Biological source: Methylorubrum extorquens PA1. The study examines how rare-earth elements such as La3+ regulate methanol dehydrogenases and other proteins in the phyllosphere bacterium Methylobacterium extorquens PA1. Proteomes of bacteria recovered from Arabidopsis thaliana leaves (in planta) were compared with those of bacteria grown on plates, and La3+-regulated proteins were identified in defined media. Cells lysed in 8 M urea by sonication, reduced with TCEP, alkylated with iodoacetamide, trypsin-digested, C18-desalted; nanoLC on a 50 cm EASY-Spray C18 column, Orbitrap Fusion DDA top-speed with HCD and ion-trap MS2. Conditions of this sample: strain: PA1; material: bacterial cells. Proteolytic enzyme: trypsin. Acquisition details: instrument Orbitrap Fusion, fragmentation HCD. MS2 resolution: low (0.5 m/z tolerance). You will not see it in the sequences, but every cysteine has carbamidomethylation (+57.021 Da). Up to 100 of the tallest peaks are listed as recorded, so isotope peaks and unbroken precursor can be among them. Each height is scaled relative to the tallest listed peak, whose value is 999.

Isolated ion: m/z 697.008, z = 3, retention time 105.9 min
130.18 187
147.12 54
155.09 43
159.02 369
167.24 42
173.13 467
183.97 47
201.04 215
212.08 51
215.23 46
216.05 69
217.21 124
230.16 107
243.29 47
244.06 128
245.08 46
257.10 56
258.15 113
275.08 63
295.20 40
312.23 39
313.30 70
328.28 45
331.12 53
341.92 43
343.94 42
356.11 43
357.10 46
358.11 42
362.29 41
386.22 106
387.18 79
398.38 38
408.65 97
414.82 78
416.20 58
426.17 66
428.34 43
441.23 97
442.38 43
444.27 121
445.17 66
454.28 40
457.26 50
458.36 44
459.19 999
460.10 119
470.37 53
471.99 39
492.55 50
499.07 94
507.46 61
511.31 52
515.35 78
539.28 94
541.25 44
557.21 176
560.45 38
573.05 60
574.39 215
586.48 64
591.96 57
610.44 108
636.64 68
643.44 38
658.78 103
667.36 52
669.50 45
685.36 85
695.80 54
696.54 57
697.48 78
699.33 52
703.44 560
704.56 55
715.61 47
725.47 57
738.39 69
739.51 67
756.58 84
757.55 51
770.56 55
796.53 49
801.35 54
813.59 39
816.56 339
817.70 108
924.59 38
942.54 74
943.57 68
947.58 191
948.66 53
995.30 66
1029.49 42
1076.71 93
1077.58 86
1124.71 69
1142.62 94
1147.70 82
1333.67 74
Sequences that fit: {"TVGWIAQWAEMIEDPSQK": "near certain"}
Chemical formula: C94H141N23O29S
Matched intensity: 58%
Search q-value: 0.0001
Peak labels: 130.18 is y1-NH3; 147.12 is y1; 159.02 is immonium W; 173.13 is a2; 201.04 is b2; 230.16 is a3 or y4²⁺; 258.15 is b3; 275.08 is y2; 362.29 is y3; 408.65 is y7²⁺; 441.23 is y4-H2O; 444.27 is b4; 459.19 is y4; 460.10 is y4 M+1; 557.21 is b5 or y5-NH3; 574.39 is y5 or y10²⁺; 610.44 is b6-H2O; 667.36 is y11²⁺; 703.44 is y6; 704.56 is y6 M+1; 738.39 is b7-H2O; 756.58 is b7; 757.55 is b7 M+1; 816.56 is y7; 817.70 is y7 M+1; 942.54 is b8; 947.58 is y8; 948.66 is y8 M+1; 1076.71 is y9; 1142.62 is b10; 1147.70 is y10; 1333.67 is y11